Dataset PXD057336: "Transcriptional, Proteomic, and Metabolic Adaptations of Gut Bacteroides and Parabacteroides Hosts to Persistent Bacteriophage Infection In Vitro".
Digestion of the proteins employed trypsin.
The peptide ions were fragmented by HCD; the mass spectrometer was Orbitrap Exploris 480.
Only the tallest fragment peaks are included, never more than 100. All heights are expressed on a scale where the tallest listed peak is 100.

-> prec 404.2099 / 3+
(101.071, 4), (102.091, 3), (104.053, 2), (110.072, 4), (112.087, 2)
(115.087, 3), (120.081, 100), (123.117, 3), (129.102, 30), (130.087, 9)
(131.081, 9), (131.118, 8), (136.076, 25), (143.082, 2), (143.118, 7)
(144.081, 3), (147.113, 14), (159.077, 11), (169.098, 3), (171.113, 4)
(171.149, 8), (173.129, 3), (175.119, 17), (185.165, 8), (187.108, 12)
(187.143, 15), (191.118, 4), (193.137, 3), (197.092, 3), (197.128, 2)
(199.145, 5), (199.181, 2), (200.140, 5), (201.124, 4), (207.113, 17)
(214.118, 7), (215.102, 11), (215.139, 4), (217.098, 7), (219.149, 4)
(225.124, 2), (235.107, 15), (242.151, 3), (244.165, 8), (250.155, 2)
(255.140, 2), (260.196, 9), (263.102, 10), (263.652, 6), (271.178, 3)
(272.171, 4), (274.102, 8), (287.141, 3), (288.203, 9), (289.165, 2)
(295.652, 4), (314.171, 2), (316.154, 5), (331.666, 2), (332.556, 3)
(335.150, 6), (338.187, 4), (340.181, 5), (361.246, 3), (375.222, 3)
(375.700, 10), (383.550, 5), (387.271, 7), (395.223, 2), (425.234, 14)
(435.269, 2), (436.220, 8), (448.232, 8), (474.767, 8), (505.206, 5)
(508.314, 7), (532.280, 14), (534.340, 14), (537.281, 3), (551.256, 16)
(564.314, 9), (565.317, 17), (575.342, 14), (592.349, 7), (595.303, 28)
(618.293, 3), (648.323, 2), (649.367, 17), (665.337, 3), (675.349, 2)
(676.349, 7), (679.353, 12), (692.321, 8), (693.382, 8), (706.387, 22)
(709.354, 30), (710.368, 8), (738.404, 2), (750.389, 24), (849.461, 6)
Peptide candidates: {"FDVVAKDFNR": 0.90}
Modifications: none
Elemental formula: C55H83N15O16
Mass error: -5.2 ppm
Matched intensity: 30%
Backbone bonds with an ion: 7 of 9
From protein: SusE outer membrane protein domain-containing protein (DWX27_10565, A0A412P9G8)
Fragment matches: {"R-NH3 immonium": 112.087, "F immonium": 120.081, "y1": 175.119, "a2": 235.107, "b2": 263.102, "y2": 289.165, "int(DVV)": 314.171, "y5-NH3(2+)": 331.666, "y5(2+)": 340.181, "y6(2+)": 375.700, "y7(2+)": 425.234, "y8(2+)": 474.767, "b5": 532.280, "y4": 551.256, "y5": 679.353, "y6": 750.389, "y7": 849.461}